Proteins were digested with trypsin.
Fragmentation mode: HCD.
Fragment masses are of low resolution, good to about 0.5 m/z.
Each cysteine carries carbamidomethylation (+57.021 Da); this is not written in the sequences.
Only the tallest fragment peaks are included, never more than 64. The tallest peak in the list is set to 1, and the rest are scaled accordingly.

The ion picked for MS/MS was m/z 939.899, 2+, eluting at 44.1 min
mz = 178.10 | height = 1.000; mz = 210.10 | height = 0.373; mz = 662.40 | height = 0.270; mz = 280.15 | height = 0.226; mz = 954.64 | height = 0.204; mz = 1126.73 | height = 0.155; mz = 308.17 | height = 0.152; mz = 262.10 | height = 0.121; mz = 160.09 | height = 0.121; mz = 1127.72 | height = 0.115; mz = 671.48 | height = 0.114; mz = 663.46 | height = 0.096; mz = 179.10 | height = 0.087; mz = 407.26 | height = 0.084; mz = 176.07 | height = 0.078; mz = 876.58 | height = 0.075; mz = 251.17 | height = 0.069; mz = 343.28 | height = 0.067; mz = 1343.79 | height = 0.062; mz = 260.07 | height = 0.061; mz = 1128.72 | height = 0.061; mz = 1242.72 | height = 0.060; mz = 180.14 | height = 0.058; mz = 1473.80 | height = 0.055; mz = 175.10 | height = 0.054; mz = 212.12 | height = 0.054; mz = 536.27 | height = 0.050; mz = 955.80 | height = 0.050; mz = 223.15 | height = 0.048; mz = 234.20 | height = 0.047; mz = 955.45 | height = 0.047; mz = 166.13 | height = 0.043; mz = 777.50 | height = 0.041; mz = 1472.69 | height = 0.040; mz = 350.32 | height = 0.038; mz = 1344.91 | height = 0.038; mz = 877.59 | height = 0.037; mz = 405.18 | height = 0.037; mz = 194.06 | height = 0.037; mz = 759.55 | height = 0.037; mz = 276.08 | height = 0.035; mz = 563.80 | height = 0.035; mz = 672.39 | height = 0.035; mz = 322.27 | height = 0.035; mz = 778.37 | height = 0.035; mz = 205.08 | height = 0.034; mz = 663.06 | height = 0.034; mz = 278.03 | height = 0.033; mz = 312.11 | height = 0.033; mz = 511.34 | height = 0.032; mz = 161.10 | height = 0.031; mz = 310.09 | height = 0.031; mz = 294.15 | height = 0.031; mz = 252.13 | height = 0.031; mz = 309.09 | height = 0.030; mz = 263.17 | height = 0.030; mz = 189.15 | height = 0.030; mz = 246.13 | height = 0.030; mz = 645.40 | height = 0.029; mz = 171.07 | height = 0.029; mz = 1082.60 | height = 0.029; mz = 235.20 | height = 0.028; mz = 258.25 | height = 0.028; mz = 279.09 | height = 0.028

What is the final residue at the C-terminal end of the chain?
It is arginine (R).

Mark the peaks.
175.10 = y1, 246.13 = y2, 280.15 = a2, 308.17 = b2, 343.28 = y3, 407.26 = b3, 511.34 = y5, 536.27 = b4, 671.48 = y6, 954.64 = y9, 955.45 = y9 isotope, 1082.60 = y10, 1242.72 = y11, 1343.79 = y12, 1344.91 = y12 isotope, 1472.69 = y13

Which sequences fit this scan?
CFVETCQPADCPAPAR, very strong, 99%

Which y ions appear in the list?
y1, y2, y3, y5, y6, y9, y10, y11, y12 and y13.